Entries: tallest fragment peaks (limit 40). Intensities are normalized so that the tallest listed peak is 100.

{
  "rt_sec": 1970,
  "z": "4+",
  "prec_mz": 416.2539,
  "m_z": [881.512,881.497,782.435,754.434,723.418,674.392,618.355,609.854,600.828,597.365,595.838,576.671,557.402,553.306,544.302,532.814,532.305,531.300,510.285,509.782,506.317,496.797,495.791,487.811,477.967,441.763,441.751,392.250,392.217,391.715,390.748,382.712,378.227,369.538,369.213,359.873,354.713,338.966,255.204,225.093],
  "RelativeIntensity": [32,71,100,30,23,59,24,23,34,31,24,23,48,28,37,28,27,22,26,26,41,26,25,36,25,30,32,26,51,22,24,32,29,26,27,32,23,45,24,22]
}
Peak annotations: 557.402: y5; 506.317: b4; 782.435: b6 +FE; 391.715: b6²⁺; 881.497: b7 +V; 509.782: b8²⁺ +H; 553.306: b9²⁺ +S; 496.797: y9-NH3²⁺; 382.712: b6-H2O²⁺; 544.302: b9-H2O²⁺; 600.828: b10-H2O²⁺; 754.434: a6; 510.285: b8²⁺ isotope
Candidates:
1. HRVLFEVHSLKLLA (90%)
Elemental formula: C78H128N22O18; Cleavages seen: 5 of 13; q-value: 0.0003; Taxon: Mus musculus; Precursor neutral mass: 1660.986 Da

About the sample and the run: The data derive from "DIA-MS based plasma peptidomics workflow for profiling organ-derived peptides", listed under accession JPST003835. The material is from Mus musculus. Sample conditions: material: liver; extract: endogenous peptide extract. Enzyme field: none; sample not digested. Instrument = timsTOF HT.